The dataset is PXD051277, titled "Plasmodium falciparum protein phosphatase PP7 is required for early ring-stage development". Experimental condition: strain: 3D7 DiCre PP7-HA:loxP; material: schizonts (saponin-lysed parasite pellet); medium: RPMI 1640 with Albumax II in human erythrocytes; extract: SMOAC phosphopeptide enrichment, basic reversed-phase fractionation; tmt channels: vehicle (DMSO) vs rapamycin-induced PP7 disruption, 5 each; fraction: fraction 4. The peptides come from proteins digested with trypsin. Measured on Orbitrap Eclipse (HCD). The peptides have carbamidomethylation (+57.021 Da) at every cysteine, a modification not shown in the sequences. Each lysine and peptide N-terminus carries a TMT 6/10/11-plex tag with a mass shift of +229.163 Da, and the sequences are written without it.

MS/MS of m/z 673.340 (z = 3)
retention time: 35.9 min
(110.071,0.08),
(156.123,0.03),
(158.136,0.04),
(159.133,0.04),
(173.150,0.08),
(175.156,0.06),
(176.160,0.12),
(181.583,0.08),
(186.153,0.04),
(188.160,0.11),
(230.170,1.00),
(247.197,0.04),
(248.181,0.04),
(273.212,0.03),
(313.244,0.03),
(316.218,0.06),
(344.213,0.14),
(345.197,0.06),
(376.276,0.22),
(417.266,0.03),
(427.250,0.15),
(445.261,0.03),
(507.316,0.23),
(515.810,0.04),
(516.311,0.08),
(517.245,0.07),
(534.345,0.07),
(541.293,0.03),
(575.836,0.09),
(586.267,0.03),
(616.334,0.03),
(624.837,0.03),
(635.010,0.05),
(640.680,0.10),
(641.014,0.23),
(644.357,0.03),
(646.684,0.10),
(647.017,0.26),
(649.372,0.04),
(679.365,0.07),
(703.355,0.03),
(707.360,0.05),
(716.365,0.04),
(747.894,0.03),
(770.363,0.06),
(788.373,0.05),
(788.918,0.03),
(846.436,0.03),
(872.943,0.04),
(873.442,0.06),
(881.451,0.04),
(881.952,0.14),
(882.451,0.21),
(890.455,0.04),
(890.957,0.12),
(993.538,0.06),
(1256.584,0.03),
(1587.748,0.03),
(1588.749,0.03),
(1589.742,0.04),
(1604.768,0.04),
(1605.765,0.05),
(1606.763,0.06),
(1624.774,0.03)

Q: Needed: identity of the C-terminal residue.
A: K = lysine.

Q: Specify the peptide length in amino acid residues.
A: 11 residues.

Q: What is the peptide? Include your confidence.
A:
1. NT(ph)NNDNKGDMK (very high, 99%)

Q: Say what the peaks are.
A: whole tag (230.170), parent-H3PO4+++ 13C (641.014), y2 (507.316), y1 (376.276), b2-H3PO4 (427.250), b1 (344.213), parent-H3PO4+++ (640.680), y6++ (575.836), y4 (679.365), b5-H3PO4 (770.363), a1 (316.218), b9-H3PO4++ (707.360), int. DNKG (644.357), y10-H3PO4++ (788.918), y7-NH3++ (624.837), b3-H3PO4 (541.293)

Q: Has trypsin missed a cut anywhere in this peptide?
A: The count is 1, after K7.

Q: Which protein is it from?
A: H(+)-exporting diphosphatase (PF3D7_1235200, Q8I570), residues 238 to 248.